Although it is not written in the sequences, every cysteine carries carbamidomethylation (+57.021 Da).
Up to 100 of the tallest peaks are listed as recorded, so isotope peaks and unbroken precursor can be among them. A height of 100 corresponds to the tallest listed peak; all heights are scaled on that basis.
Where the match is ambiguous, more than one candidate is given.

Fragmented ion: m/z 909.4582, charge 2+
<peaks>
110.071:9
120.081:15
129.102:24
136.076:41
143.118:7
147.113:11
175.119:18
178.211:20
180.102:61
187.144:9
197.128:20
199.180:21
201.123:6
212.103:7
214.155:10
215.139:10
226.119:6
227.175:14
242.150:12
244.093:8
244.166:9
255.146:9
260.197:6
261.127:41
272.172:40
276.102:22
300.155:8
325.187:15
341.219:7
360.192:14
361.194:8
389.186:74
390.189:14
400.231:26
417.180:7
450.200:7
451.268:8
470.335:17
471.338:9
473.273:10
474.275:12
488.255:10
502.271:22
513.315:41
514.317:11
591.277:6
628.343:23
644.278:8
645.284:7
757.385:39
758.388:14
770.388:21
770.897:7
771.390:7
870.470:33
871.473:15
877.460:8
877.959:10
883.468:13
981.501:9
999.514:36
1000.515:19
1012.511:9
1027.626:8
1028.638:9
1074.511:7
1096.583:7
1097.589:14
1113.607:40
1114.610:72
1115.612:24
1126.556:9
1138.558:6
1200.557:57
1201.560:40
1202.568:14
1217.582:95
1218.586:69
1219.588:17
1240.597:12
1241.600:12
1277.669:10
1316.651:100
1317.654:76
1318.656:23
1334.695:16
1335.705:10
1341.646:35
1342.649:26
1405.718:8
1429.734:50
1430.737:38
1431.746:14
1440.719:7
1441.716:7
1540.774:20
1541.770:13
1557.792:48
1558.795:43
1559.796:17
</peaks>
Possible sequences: not identified
Observed mass: 1816.902 Da

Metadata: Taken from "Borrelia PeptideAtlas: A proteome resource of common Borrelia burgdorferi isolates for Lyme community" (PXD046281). organism=Borreliella burgdorferi.